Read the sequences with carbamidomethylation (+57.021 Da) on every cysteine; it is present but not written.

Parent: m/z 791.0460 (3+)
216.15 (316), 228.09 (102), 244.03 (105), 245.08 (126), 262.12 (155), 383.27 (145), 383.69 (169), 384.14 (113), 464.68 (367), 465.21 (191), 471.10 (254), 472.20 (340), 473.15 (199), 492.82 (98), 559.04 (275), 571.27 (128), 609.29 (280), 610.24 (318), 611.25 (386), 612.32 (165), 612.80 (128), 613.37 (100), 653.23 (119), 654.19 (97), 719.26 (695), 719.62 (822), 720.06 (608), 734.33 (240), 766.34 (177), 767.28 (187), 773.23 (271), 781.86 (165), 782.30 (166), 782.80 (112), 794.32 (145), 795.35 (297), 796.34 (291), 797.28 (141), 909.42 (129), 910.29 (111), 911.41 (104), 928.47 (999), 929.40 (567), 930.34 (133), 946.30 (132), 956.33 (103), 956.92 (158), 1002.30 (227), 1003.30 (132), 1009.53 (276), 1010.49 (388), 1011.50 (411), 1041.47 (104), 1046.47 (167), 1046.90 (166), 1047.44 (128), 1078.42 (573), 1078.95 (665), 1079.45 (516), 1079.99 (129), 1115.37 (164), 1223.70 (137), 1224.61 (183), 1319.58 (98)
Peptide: SQPM(+15.99)AQDSGPSDLLPNGDLEKR 0.60
Peak labels:
216.15 316 b2
228.09 102 unknown
244.03 105 unknown
245.08 126 unknown
262.12 155 unknown
383.27 145 unknown
383.69 169 unknown
384.14 113 unknown
464.68 367 y8(2+)
465.21 191 unknown
471.10 254 unknown
472.20 340 unknown
473.15 199 unknown
492.82 98 unknown
559.04 275 unknown
571.27 128 unknown
609.29 280 b12(2+)
610.24 318 unknown
611.25 386 unknown
612.32 165 unknown
612.80 128 unknown
613.37 100 unknown
653.23 119 unknown
654.19 97 unknown
719.26 695 unknown
719.62 822 y20(3+)
720.06 608 unknown
734.33 240 unknown
766.34 177 unknown
767.28 187 unknown
773.23 271 unknown
781.86 165 unknown
782.30 166 unknown
782.80 112 unknown
794.32 145 unknown
795.35 297 unknown
796.34 291 unknown
797.28 141 unknown
909.42 129 unknown
910.29 111 unknown
911.41 104 unknown
928.47 999 y8
929.40 567 y8+i
930.34 133 unknown
946.30 132 unknown
956.33 103 unknown
956.92 158 y18(2+)
1002.30 227 unknown
1003.30 132 unknown
1009.53 276 unknown
1010.49 388 unknown
1011.50 411 unknown
1041.47 104 y9
1046.47 167 unknown
1046.90 166 unknown
1047.44 128 unknown
1078.42 573 unknown
1078.95 665 y20(2+)
1079.45 516 unknown
1079.99 129 unknown
1115.37 164 unknown
1223.70 137 unknown
1224.61 183 unknown
1319.58 98 unknown

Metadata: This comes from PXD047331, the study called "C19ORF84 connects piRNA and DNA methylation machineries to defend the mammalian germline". The specimen is from Mus musculus. The protein sample was treated with trypsin for digestion. Instrument used: Orbitrap Fusion Lumos. Fragmentation used: HCD. Fragment m/z values are accurate only to about 0.5.